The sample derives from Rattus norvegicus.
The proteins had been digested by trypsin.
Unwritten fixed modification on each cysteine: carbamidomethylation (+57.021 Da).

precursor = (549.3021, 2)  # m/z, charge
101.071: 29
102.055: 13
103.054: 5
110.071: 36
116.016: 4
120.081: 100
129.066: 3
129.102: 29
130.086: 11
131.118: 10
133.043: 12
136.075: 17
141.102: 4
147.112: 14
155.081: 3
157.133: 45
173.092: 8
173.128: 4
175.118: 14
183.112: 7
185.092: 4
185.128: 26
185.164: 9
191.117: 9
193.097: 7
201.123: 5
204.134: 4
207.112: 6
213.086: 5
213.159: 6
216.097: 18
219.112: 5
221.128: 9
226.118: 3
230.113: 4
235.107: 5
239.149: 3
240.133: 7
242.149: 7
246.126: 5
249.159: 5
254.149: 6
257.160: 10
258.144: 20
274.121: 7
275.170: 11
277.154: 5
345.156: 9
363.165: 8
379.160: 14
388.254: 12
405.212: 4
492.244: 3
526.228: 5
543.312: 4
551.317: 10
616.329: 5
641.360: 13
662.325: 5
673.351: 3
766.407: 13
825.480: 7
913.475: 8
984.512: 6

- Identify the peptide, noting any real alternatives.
    IAFSQYLQK - 99%

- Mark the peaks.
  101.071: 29 immonium Q
102.055: 13 unknown
103.054: 5 unknown
110.071: 36 unknown
116.016: 4 unknown
120.081: 100 immonium F
129.066: 3 unknown
129.102: 29 y1-H2O
130.086: 11 y1-NH3
131.118: 10 unknown
133.043: 12 unknown
136.075: 17 immonium Y
141.102: 4 unknown
147.112: 14 y1
155.081: 3 unknown
157.133: 45 a2
173.092: 8 unknown
173.128: 4 unknown
175.118: 14 unknown
183.112: 7 unknown
185.092: 4 unknown
185.128: 26 b2
185.164: 9 unknown
191.117: 9 int(AF-CO)
193.097: 7 unknown
201.123: 5 unknown
204.134: 4 unknown
207.112: 6 int(FS-CO)
213.086: 5 unknown
213.159: 6 unknown
216.097: 18 int(SQ)
219.112: 5 int(AF)
221.128: 9 unknown
226.118: 3 unknown
230.113: 4 unknown
235.107: 5 int(FS)
239.149: 3 unknown
240.133: 7 unknown
242.149: 7 int(LQ)
246.126: 5 unknown
249.159: 5 int(YL-CO)
254.149: 6 unknown
257.160: 10 y2-H2O
258.144: 20 y2-NH3
274.121: 7 unknown
275.170: 11 y2
277.154: 5 int(YL)
345.156: 9 int(FSQ-H2O)
363.165: 8 int(FSQ)
379.160: 14 int(SQY)
388.254: 12 y3
405.212: 4 int(QYL)
492.244: 3 int(SQYL)
526.228: 5 int(FSQY)
543.312: 4 unknown
551.317: 10 y4
616.329: 5 unknown
641.360: 13 unknown
662.325: 5 unknown
673.351: 3 unknown
766.407: 13 y6
825.480: 7 unknown
913.475: 8 y7
984.512: 6 y8